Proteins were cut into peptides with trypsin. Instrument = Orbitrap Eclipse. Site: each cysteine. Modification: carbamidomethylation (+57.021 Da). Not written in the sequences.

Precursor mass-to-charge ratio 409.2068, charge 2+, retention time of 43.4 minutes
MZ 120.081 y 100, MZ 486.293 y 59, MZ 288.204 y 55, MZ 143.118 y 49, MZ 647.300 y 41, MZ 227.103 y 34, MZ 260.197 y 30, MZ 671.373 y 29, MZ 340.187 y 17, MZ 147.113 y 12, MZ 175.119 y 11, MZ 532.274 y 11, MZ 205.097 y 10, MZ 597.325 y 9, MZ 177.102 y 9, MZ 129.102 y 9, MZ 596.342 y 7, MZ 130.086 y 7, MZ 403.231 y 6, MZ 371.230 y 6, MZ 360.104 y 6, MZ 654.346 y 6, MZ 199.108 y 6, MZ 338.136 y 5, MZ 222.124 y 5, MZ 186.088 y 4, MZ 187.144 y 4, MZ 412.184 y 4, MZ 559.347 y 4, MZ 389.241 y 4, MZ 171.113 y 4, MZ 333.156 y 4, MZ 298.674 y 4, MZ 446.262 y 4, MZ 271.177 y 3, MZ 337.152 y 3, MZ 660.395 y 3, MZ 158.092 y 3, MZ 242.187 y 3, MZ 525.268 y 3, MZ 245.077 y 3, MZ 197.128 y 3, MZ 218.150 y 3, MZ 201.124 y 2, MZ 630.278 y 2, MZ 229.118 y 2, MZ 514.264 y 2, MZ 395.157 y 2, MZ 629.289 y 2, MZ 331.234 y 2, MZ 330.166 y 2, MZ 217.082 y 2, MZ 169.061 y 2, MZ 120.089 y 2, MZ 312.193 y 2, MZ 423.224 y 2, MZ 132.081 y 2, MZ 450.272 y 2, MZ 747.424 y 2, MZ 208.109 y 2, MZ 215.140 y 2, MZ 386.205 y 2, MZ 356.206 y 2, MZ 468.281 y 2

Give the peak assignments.
m/z 143.118: a2+
m/z 158.092: y1-NH3+
m/z 171.113: b2+
m/z 175.119: y1+
m/z 271.177: y2-NH3+
m/z 288.204: y2+
m/z 360.104: internal DED
m/z 386.205: y3-NH3+
m/z 403.231: y3+
m/z 514.264: y4-H2O+
m/z 532.274: y4+
m/z 629.289: y5-H2O+
m/z 630.278: y5-NH3+
m/z 647.300: y5+

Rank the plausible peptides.
GLDEDLR
Confidence in the match: 98%
Alternative assignments: none close
Probable second peptide in the scan: FGQPEIK, charge 2, m/z 409.72; its peaks: y1+ 147.113, b2+ 205.097, y2+ 260.197, b3+ 333.156, y3+ 389.241, y4+ 486.293, y6+ 671.373